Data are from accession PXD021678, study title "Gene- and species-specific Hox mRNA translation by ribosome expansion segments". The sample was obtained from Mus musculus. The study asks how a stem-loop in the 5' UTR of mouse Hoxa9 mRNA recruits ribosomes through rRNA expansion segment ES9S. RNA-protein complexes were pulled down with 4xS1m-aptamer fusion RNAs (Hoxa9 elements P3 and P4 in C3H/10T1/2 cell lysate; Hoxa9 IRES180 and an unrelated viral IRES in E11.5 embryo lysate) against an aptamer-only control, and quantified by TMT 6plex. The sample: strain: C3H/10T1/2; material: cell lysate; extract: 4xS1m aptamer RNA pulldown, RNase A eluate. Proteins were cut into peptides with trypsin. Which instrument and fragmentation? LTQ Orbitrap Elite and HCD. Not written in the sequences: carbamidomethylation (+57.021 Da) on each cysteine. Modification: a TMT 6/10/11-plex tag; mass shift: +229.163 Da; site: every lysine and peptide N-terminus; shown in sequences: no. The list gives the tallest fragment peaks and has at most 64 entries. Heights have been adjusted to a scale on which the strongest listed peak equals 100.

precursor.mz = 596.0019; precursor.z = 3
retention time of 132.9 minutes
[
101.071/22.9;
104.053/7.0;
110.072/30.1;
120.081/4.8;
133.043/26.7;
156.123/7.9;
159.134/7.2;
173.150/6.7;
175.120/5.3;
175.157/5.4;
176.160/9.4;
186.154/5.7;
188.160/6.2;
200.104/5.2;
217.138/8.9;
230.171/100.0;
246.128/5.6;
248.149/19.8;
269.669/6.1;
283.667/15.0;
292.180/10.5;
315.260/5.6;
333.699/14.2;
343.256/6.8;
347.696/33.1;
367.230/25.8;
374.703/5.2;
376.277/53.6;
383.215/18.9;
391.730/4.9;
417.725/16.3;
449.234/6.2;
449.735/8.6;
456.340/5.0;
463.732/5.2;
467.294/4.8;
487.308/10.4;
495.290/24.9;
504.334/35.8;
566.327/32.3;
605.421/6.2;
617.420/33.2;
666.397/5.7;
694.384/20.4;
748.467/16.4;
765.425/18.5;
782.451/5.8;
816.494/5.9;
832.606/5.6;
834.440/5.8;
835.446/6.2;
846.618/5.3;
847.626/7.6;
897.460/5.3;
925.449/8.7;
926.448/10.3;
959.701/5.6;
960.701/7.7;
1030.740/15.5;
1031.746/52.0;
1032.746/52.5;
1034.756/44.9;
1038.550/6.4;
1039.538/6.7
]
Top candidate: HQAQACLMLQK
Confidence: 0.99
Modifications: only the fixed ones
Matched intensity: 59%
Bond coverage: 10 of 10
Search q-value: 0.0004
Source protein: Myb-binding protein 1A (Mybbp1a, Q7TPV4)
Organism: Mus musculus
Fragment assignments: 101.071 = Q immonium, 104.053 = M immonium, 110.072 = H immonium, 133.043 = C(cam) immonium, 200.104 = int QA, 230.171 = whole tag, 248.149 = b2(2+), 283.667 = b3(2+), 347.696 = b4(2+), 367.230 = b1, 374.703 = b5-NH3(2+), 376.277 = y1, 383.215 = b5(2+), 467.294 = a2, 487.308 = y2-NH3, 495.290 = b2, 504.334 = y2, 566.327 = b3, 617.420 = y3, 694.384 = b4, 748.467 = y4, 765.425 = b5, 897.460 = a6, 925.449 = b6, 926.448 = b6 M+1